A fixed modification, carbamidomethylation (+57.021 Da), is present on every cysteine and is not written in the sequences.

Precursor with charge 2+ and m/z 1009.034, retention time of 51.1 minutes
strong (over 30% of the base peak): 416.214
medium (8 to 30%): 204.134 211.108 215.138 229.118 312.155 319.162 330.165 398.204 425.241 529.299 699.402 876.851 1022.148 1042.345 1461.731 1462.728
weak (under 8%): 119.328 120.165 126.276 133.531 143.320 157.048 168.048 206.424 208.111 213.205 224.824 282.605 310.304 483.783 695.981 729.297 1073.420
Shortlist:
1. EVTLLGQNVNSYGLLPN(deam)GK (confidence 0.90)
Mods: deamidation on N17; Molecular formula: C89H145N23O30; Monoisotopic mass: 2016.0528 Da; Bonds covered: 8 of 18; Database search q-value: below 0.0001; Protein's organism: Prevotella intermedia; Neutral mass: 2016.053 Da; Residues whose order the peaks leave open: E1-V2, G6-Y12, G13-L14, G18-K19
Peaks accounted for:
204.13 y2
211.11 b2-H2O
215.14 internal-TL
229.12 b2
312.16 b3-H2O
319.16 y3
330.17 b3
398.20 y4-H2O
416.21 y4
425.24 b4-H2O
529.30 y5
699.40 y7
1461.73 y14
1462.73 y14 M+1

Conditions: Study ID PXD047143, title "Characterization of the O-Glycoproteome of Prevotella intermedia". Derived from Prevotella intermedia ATCC 25611 = DSM 20706. Conditions of this sample: strain: ATCC 25611. Digestion enzyme: trypsin. Source instrument: Orbitrap Fusion Lumos.